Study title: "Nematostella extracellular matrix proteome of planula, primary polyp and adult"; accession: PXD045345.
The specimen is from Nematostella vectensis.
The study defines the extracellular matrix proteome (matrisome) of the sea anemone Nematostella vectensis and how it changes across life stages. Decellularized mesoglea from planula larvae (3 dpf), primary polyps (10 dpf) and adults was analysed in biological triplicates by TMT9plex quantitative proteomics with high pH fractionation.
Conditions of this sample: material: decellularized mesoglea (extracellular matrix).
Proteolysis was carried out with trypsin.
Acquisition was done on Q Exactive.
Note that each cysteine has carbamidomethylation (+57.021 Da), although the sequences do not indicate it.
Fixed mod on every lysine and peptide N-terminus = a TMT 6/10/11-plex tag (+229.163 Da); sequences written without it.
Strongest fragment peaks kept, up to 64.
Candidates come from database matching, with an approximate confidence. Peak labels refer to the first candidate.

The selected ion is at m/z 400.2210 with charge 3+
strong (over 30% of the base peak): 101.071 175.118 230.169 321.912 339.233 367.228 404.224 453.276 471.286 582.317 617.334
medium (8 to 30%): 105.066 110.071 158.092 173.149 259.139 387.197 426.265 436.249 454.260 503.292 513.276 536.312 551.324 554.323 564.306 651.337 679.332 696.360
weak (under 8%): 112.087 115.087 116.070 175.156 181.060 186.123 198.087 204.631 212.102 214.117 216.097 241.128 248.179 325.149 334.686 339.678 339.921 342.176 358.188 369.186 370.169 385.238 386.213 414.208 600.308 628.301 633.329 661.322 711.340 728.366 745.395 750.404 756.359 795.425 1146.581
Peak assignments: immonium Q 101.071, immonium H 110.071, immonium R-17 112.087, y(1)-17 158.092, y(1) 175.118, internal-NV-28 186.123, internal-SQ-18 198.087, internal-NV 214.117, internal-SQ 216.097, intact tag 230.169, y(2)-17 259.139, a(1) 339.233, b(4)-18^2 339.678, internal-QNV 342.176, b(1) 367.228, y(3)-18 386.213, y(3)-17 387.197, y(3) 404.224, a(2) 426.265, b(2)-18 436.249, b(2) 454.260, y(4) 503.292, a(3) 554.323, b(3)-18 564.306, b(3) 582.317, y(5)-17 600.308, y(5) 617.334, b(4)-17 679.332, b(4) 696.360, y(6)-17 728.366, y(6) 745.395, b(5) 795.425
Putative peptide: HSQNVQTR, 0.99
Modifications: only the fixed ones; Theoretical neutral mass: 1197.6417 Da; Intensity explained: 69%; Residues whose order the peaks leave open: Q6-T7